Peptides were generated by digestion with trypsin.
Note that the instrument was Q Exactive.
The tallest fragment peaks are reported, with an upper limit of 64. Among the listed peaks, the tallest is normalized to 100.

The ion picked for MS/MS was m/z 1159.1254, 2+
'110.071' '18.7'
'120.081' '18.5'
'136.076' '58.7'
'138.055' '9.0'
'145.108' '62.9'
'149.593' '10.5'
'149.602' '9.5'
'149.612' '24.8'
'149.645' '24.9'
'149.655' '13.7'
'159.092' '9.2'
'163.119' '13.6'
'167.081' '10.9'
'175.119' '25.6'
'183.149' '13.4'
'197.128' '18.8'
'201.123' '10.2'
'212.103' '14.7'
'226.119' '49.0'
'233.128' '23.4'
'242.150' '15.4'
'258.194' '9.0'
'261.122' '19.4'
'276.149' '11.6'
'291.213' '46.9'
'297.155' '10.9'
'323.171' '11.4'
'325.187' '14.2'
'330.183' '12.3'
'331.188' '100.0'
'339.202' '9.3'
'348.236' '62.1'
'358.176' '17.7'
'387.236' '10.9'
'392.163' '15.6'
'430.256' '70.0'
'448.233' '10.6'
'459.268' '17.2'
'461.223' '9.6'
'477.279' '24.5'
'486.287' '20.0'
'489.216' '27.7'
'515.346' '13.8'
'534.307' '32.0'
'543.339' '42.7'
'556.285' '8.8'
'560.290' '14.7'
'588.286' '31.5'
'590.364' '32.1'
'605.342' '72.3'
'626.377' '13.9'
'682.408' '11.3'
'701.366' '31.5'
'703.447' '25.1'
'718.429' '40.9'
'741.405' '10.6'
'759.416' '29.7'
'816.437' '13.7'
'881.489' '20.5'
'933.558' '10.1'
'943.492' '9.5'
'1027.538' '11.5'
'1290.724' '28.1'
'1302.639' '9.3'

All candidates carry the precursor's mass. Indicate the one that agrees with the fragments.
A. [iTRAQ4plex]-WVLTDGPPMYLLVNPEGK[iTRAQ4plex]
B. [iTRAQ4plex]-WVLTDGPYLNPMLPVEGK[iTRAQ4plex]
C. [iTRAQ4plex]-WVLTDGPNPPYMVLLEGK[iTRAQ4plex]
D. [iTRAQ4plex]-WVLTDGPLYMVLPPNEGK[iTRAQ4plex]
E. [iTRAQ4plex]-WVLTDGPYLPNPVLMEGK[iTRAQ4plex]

Answer: C

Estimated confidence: 99%
Peak annotations: b1 (331.188), b2 (430.256), intact tag (145.108), y2 (348.236), Y immonium (136.076), y1 (291.213), b3 (543.339), y4 (590.364), internal PPYMV (588.286), internal PPYMVL (701.366), b5 (759.416), y10 (1290.724), internal PPYM (489.216), y5 (703.447), y3 (477.279), internal PY-CO (233.128), internal PY (261.122), internal PPY (358.176), y3-H2O (459.268), internal PYM (392.163), internal PN (212.103), b4-H2O (626.377), a3 (515.346), b6 (816.437), b8 (1027.538), b5-H2O (741.405), y7 (933.558), W immonium (159.092)